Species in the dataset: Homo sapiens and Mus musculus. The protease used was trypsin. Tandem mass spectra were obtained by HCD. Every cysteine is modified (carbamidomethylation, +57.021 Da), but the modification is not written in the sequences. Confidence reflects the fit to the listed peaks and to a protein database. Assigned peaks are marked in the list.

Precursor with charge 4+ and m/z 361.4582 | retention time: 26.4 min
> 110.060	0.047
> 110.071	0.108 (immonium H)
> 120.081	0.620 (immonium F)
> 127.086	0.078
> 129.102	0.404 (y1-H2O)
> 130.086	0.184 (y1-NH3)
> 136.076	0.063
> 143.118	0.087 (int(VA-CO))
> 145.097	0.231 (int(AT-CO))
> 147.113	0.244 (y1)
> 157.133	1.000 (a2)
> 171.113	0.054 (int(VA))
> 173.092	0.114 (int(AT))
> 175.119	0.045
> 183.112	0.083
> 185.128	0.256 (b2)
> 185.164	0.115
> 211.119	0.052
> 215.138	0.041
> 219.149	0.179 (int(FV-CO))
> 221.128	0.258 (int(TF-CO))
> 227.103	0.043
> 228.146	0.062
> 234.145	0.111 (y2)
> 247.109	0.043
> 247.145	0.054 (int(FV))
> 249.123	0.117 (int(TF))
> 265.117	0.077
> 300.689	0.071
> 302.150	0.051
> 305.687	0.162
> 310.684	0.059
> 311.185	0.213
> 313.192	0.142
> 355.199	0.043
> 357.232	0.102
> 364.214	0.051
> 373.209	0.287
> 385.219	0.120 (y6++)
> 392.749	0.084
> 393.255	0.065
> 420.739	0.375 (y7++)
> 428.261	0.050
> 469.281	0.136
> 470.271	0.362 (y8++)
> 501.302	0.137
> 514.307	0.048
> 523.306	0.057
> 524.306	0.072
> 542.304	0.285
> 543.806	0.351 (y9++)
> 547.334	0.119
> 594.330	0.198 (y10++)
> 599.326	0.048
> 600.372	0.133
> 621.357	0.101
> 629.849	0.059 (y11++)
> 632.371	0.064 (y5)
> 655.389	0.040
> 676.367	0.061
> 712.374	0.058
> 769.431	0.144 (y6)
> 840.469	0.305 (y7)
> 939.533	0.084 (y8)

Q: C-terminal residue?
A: The residue is lysine (K).

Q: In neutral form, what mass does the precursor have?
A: The calculation (m/z − 1.00728) × 4 returns 1441.804 Da.

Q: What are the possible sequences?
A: ALATFVAHRELSK
Confidence: confident, 99%
Other candidates: n/a

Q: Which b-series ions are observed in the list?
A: b2.

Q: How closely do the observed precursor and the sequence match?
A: Theoretical m/z = 361.4583, thus error = -0.3 ppm.